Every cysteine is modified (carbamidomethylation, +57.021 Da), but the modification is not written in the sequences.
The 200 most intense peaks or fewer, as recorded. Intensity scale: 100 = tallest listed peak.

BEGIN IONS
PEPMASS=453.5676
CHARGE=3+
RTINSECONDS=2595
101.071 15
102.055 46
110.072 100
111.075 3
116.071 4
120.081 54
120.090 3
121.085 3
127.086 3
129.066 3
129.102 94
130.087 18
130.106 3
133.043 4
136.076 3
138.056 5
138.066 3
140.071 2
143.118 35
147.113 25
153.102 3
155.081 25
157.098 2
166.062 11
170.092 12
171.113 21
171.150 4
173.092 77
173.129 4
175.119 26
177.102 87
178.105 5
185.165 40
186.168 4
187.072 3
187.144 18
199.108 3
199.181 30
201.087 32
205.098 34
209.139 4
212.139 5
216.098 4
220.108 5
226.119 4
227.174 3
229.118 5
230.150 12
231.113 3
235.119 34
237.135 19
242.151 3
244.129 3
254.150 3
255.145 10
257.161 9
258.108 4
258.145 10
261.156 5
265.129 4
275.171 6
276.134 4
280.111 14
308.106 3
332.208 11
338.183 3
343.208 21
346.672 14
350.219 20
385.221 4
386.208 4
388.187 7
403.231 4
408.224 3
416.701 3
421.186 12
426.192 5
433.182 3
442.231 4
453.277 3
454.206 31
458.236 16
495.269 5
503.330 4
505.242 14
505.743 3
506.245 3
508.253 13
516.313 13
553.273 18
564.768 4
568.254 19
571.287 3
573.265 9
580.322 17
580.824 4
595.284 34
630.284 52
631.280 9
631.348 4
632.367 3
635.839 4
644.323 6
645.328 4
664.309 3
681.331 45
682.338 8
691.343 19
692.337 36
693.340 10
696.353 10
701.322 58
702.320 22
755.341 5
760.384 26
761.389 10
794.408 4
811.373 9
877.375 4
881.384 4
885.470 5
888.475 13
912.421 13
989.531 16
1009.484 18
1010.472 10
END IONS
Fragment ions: y1 +K (147.113), y2 +N (261.156), y3 +C (421.186), y4 +F (568.254), y5 +K (696.353), y6 +D (811.373), y7 +T (912.421), y8 +P (1009.484), y8^2+ (505.242), b3 +LVH (350.219), y1-18 (129.102), y1-17 (130.087), y2-17 (244.129), y9-18^2+ (564.768), b3-18 (332.208), a2 (185.165), internal-PTDK (442.231), imm. H (110.072), imm. F (120.081), imm. C(cam) (133.043), imm. H iso1 (111.075), imm. F iso1 (121.085), y1-18 iso1 (130.106), a2 iso1 (186.168), y8^2+ iso1 (505.743), y8^2+ iso2 (506.245)
Proposed sequence: LVHPTDKFCNK (confident, 99%)
Monoisotopic mass: 1357.6813 Da; Precursor mass error: -0.2 ppm; Backbone bonds with an ion: 8 of 10; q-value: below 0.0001; Protein: Cytoplasmic FMR1-interacting protein 2 (Cyfip2, Q5SQX6); Residues: 415-425; Protein's organism: Mus musculus; Order not fixed by the main ion series: L1-H3

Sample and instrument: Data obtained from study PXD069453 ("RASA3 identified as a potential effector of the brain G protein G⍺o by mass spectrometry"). Organism(s): Mus musculus. The sample: material: whole brain lysate immunoprecipitate; treatment: control IgG IP; extract: gel plug in-gel tryptic digest. The sample was digested using trypsin. What were the spectra measured on? Q Exactive Plus.